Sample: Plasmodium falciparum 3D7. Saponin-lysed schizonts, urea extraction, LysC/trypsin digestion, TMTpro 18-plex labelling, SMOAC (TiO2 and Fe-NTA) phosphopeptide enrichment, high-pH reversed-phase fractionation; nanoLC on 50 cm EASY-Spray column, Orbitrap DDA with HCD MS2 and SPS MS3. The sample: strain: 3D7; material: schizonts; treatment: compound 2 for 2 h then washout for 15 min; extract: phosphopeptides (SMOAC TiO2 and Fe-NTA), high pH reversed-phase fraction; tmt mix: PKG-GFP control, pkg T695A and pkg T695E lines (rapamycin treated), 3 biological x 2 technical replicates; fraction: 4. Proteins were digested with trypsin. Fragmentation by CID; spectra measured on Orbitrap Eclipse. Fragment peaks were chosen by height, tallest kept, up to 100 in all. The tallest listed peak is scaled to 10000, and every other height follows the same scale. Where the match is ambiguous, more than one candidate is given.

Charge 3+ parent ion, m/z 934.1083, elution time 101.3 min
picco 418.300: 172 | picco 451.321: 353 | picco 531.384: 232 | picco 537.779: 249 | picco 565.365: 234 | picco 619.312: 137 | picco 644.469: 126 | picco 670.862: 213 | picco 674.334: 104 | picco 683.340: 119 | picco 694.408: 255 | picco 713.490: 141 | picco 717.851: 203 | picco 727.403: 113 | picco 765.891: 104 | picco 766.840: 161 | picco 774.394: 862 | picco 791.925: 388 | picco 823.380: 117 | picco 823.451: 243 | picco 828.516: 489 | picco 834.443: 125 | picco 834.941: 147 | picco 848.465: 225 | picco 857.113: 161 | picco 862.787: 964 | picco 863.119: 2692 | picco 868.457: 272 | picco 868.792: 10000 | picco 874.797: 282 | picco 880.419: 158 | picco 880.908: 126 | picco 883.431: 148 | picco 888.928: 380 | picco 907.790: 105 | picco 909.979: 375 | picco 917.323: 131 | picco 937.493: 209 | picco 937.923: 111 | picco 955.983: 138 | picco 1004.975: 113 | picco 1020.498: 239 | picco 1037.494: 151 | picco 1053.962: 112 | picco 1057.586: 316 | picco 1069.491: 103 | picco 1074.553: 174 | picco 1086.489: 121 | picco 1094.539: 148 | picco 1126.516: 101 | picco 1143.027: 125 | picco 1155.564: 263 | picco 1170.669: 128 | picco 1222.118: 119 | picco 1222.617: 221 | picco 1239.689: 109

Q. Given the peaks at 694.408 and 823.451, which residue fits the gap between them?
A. They sit 129.043 apart, and that matches glutamate (E) (residue mass 129.043).

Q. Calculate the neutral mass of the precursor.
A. The calculation (m/z − 1.00728) × 3 returns 2799.303 Da.

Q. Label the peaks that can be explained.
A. 451.321: y(1), 565.365: y(2), 694.408: y(3), 823.451: y(4), 937.493: y(5), 1074.553: y(6), 537.779: y(6)++, 619.312: y(7)++, 683.340: y(8)++, 766.840: y(9)++, 823.380: y(10)++, 937.923: y(12)++, 418.300: b(1), 531.384: b(2), 644.469: b(3), 1155.564: b(7), 1053.962: b(14)++, 674.334: y(8)-H2O++, 717.851: y(9)-H3PO4++, 774.394: y(10)-H3PO4++, 888.928: y(12)-H3PO4++, 1086.489: y(15)-H3PO4++, 1143.027: y(16)-H3PO4++, 713.490: b(4)-H3PO4, 828.516: b(5)-H3PO4, 1057.586: b(7)-H3PO4, 1170.669: b(8)-H3PO4, 883.431: b(12)-H3PO4++, 1004.975: b(14)-H3PO4++, 1069.491: b(15)-H3PO4++, 1126.516: b(16)-H3PO4++

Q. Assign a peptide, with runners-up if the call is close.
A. (tmtpro)-LILS(ph)DNDLS(ph)QYHNEENK(tmtpro)
ID confidence: almost certain
Also possible: -